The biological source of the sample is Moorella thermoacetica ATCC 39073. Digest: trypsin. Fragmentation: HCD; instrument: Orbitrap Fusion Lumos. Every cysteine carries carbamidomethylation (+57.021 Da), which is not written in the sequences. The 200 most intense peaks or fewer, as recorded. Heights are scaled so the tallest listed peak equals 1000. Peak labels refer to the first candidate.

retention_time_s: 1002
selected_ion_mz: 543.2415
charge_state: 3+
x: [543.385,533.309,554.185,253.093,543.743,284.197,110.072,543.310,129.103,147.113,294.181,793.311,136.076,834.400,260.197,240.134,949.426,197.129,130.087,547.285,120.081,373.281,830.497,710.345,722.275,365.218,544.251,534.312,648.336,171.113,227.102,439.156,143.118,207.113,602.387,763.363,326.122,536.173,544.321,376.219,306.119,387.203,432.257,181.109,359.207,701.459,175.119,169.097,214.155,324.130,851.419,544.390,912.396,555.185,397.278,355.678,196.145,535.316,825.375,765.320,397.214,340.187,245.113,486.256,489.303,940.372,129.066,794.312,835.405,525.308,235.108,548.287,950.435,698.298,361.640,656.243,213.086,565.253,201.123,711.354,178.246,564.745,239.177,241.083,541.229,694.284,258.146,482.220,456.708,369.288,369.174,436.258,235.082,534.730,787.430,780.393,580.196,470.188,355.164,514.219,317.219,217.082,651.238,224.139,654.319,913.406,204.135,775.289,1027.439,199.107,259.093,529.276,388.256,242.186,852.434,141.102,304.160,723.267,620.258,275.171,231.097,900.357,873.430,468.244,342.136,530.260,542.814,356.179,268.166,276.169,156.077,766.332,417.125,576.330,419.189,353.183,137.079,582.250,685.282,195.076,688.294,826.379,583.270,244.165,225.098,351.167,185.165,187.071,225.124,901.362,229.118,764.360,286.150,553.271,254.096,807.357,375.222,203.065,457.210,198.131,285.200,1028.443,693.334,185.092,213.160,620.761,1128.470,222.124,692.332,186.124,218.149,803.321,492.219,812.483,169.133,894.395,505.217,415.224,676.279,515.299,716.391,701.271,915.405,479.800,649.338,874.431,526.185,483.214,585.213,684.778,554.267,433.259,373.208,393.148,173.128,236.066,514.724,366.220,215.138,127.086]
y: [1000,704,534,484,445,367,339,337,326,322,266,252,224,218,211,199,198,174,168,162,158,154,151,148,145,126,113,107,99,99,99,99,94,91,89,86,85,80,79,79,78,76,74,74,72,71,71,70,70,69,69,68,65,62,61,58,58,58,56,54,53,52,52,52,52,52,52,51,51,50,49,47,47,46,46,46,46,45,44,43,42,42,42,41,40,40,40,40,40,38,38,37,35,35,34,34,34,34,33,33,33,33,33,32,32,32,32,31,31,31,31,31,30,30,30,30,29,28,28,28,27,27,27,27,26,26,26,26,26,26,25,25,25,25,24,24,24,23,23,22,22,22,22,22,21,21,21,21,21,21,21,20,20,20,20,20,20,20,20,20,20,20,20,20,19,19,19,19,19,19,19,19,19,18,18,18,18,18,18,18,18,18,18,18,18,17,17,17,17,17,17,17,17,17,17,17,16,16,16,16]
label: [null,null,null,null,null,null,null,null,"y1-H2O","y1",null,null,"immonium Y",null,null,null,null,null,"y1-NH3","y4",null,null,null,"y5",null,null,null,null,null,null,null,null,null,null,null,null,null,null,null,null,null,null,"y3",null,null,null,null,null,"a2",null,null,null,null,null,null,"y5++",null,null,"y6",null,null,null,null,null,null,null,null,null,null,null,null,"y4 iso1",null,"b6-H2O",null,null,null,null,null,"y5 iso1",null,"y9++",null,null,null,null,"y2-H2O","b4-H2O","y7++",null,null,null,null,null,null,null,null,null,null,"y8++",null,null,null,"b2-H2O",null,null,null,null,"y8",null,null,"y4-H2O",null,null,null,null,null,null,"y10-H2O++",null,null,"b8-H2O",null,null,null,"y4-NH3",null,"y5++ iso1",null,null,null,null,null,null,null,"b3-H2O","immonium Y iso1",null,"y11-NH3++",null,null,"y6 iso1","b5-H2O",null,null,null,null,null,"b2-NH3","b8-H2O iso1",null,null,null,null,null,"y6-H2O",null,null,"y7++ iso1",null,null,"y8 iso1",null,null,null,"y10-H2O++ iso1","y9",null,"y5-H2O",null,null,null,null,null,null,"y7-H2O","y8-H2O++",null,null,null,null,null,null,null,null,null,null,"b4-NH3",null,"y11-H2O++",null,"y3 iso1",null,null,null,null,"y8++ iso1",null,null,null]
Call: QIEETDSDYDREK
Probability correct: 0.99
Precursor mass error: +1.1 ppm; Share of listed intensity explained: 17%; Bond coverage: 8 of 12; Order taken from the database: Q1-E4, R11-E12
Probable second peptide in the scan: HDADDPAAFK, 2+, precursor 543.74. Ions: b2 253.093, y2 294.181, b3 324.130, y3 365.218, y4 436.258, b4 439.156, y5 533.309, b5 554.185, y6 648.336, b6 651.238, b7 722.275, y7 763.363, b8 793.311, y8 834.400, y9 949.426